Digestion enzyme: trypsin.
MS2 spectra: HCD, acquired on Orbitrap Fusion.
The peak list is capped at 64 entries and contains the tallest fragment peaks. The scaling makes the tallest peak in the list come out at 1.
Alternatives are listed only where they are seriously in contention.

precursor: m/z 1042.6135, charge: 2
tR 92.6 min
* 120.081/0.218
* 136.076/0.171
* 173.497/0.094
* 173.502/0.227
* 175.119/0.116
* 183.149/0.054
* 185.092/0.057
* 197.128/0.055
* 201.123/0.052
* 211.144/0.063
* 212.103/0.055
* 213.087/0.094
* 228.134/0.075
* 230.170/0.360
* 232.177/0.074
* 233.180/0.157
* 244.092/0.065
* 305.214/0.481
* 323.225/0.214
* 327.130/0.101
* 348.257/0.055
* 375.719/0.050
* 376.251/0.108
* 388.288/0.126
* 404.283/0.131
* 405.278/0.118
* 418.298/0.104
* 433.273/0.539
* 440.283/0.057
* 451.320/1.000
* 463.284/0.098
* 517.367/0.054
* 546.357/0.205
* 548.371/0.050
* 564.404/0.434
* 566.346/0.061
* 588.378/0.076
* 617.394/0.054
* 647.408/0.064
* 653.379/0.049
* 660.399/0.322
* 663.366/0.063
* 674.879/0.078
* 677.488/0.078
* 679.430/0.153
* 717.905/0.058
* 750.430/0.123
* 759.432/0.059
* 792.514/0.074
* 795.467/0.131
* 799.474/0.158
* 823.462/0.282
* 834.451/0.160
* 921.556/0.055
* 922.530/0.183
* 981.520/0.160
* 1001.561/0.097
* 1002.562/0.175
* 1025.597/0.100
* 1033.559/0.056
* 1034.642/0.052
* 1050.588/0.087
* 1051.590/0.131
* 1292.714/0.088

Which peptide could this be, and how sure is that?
{"(+304.21)-QLNYVQLEIDIK(+304.21)": "almost certain"}

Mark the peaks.
  136.076 Y immonium
  228.134 int(LN)
  305.214 whole tag
  405.278 a1
  433.273 b1
  451.320 y1
  546.357 b2
  564.404 y2
  660.399 b3
  679.430 y3
  792.514 y4
  795.467 a4
  823.462 b4
  921.556 y5
  922.530 b5
  1033.559 b6-NH3
  1034.642 y6
  1050.588 b6
  1292.714 b8